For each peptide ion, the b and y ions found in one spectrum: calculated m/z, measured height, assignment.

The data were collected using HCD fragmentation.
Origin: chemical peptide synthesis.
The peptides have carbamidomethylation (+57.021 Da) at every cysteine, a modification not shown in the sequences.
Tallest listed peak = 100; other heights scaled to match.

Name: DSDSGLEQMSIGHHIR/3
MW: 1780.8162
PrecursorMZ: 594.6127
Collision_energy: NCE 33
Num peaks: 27
175.12 26 y1
203.07 38 b2
281.66 2 y4(2+)
288.20 13 y2
310.17 7 y5(2+)
318.09 13 b3
366.72 2 y6(2+)
405.13 5 b4
410.23 7 y7(2+)
425.26 24 y3
462.15 4 b5
475.75 14 y8(2+)
539.78 15 y9(2+)
562.32 100 y4
575.23 3 b6
604.30 40 y10(2+)
619.34 53 y5
660.85 17 y11(2+)
689.36 50 y12(2+)
732.43 16 y6
732.87 43 y13(2+)
790.39 39 y14(2+)
819.46 42 y7
833.90 3 y15(2+)
950.50 33 y8
1078.56 13 y9
1207.60 8 y10

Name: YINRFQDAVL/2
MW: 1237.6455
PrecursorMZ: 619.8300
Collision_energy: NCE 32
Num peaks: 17
132.10 19 y1
231.17 16 y2
277.15 10 b2
411.72 3 b6(2+)
424.73 2 y7(2+)
469.23 31 b7(2+)
481.76 1 y8(2+)
504.75 6 b8(2+)
547.30 9 b4
694.37 6 b5
822.43 11 b6
848.46 2 y7
937.45 91 b7
962.51 15 y8
1008.49 100 b8
1075.59 2 y9
1107.56 16 b9

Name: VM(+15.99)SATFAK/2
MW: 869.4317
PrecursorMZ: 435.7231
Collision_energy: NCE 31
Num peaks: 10
147.11 24 y1
218.15 15 y2
247.11 15 b2
334.14 3 b3
365.22 14 y3
386.19 9 y7(2+)
466.27 13 y4
537.30 15 y5
624.34 100 y6
771.37 47 y7

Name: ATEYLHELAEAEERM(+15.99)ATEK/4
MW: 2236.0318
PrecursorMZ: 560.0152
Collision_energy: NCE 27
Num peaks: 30
147.11 5 y1
173.09 21 b2
276.16 2 y2
302.13 1 b3
376.19 2 y6(2+)
377.20 1 y3
427.53 1 y11(3+)
440.71 8 y7(2+)
505.23 2 y8(2+)
540.75 10 y9(2+)
548.26 2 b14(3+)
553.93 21 y14(3+)
591.62 13 y15(3+)
595.28 1 y5
605.27 5 y10(2+)
640.79 13 y11(2+)
645.98 39 y16(3+)
688.99 100 y17(3+)
697.34 12 y12(2+)
722.67 53 y18(3+)
751.38 1 y6
761.86 16 y13(2+)
821.89 1 b14(2+)
830.39 18 y14(2+)
844.38 1 b7
880.42 1 y7
886.93 7 y15(2+)
895.41 2 b15(2+)
957.47 1 b8
968.46 5 y16(2+)

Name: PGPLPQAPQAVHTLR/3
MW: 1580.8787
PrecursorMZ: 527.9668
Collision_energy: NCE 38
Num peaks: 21
155.08 100 b2
175.12 43 y1
252.13 40 b3
263.66 14 y4(2+)
288.20 7 y2
365.22 41 b4
389.25 22 y3
461.27 44 y8(2+)
462.27 12 b5
496.79 19 y9(2+)
526.31 47 y4
590.33 15 b6
609.34 34 y11(2+)
625.38 23 y5
661.37 12 b7
696.42 36 y6
824.47 17 y7
921.53 94 y8
992.56 31 y9
1120.62 6 y10
1217.67 8 y11

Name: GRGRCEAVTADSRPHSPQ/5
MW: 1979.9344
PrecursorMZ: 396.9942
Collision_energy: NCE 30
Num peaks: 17
147.08 37 y1
244.13 58 y2
283.14 10 y5(2+)
294.15 6 b5(2+)
331.16 7 y3
358.67 96 b6(2+)
394.19 100 b7(2+)
404.71 7 y7(2+)
443.72 35 b8(2+)
462.22 9 y8(2+)
497.74 16 y9(2+)
548.26 5 y10(2+)
550.93 6 b15(3+)
565.27 14 y5
587.28 11 b11(2+)
587.28 11 b5
923.43 7 y8

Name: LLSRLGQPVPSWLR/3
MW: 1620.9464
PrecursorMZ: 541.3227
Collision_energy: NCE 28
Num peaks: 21
175.12 2 y1
227.18 5 b2
288.20 1 y2
314.21 1 b3
329.69 11 y5(2+)
384.74 10 b7(2+)
427.75 1 y7(2+)
433.27 23 b8(2+)
470.31 1 b4
474.28 2 y3
482.80 5 b9(2+)
561.31 3 y4
583.39 1 b5
640.41 1 b6
658.37 100 y5
698.40 17 y12(2+)
754.94 3 y13(2+)
757.44 3 y6
768.47 43 b7
854.49 7 y7
964.59 5 b9

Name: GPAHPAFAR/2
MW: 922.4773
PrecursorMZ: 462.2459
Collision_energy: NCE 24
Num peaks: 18
155.08 6 b2
175.12 3 y1
226.12 3 b3
246.16 1 y2
281.16 2 y5(2+)
349.69 27 y6(2+)
363.18 39 b4
385.21 3 y7(2+)
393.22 1 y3
433.74 6 y8(2+)
460.23 1 b5
464.26 4 y4
531.27 1 b6
561.31 100 y5
678.34 1 b7
698.37 10 y6
749.37 2 b8
769.41 9 y7

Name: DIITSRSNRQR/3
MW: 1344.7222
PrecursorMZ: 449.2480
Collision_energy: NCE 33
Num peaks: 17
175.12 14 y1
229.12 17 b2
303.18 3 y2
330.68 2 y5(2+)
342.20 1 b3
408.73 2 y6(2+)
443.25 10 b4
444.23 6 b8(2+)
452.25 8 y7(2+)
502.77 55 y8(2+)
522.28 5 b9(2+)
530.28 6 b5
559.31 100 y9(2+)
586.31 3 b10(2+)
615.85 2 y10(2+)
660.35 3 y5
773.42 2 b7

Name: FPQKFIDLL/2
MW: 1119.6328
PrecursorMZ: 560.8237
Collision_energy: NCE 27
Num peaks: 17
132.10 24 y1
245.13 14 b2
245.19 19 y2
360.21 3 y3
373.19 3 b3
381.22 1 b6(2+)
438.73 29 b7(2+)
487.29 100 y8(2+)
495.28 23 b8(2+)
501.28 8 b4
620.37 2 y5
648.35 6 b5
748.46 10 y6
761.43 17 b6
876.46 57 b7
973.57 12 y8
989.55 30 b8

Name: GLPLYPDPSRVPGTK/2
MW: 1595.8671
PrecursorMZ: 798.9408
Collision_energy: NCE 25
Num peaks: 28
147.11 1 y1
171.11 1 b2
248.16 1 y2
268.17 9 b3
381.25 14 b4
402.23 12 y4
421.25 2 y8(2+)
501.30 1 y5
527.29 8 y10(2+)
544.31 29 b5
608.82 13 y11(2+)
641.37 1 b6
657.40 1 y6
665.36 1 y12(2+)
713.89 100 y13(2+)
725.89 1 b14(2+)
756.39 3 b7
770.43 1 y14(2+)
841.49 31 y8
956.52 2 y9
1053.57 74 y10
1096.58 1 b10
1195.65 7 b11
1216.63 10 y11
1329.72 2 y12
1349.72 1 b13
1426.77 2 y13
1450.77 1 b14

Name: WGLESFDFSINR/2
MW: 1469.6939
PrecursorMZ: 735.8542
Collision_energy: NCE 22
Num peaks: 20
175.12 7 y1
244.11 49 b2
289.16 25 y2
357.19 33 b3
402.25 14 y3
486.23 48 b4
489.28 42 y4
573.27 15 b5
614.30 31 y10(2+)
636.35 39 y5
720.34 9 b6
751.37 64 y6
835.36 18 b7
898.44 58 y7
982.43 4 b8
985.47 100 y8
1114.52 67 y9
1182.55 2 b10
1227.60 22 y10
1284.62 27 y11

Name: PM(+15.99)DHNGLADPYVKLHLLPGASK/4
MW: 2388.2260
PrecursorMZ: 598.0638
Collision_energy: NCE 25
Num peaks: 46
147.11 5 y1
230.13 2 y5(2+)
234.14 3 y2
245.10 3 b2
249.09 2 b4(2+)
306.12 11 b5(2+)
334.63 32 b6(2+)
391.17 41 b7(2+)
411.75 5 y8(2+)
426.69 24 b8(2+)
459.26 29 y5
468.29 6 y9(2+)
474.95 77 y13(3+)
484.20 100 b9(2+)
497.18 8 b4
513.30 13 y14(3+)
532.33 4 y10(2+)
532.73 2 b10(2+)
536.98 9 y15(3+)
568.94 4 b15(3+)
572.34 9 y6
574.67 2 y16(3+)
581.87 11 y11(2+)
606.64 6 b16(3+)
611.22 2 b5
614.26 4 b11(2+)
631.69 5 y18(3+)
644.33 5 b17(3+)
663.40 9 y12(2+)
663.79 2 b12(2+)
668.25 7 b6
685.42 6 y7
711.93 98 y13(2+)
715.72 2 y20(3+)
719.37 3 b20(3+)
748.38 3 b21(3+)
764.73 5 y21(3+)
769.44 31 y14(2+)
781.33 6 b7
804.96 51 y15(2+)
822.48 5 y8
852.37 4 b8
861.50 5 y16(2+)
890.01 4 y17(2+)
935.57 3 y9
967.39 15 b9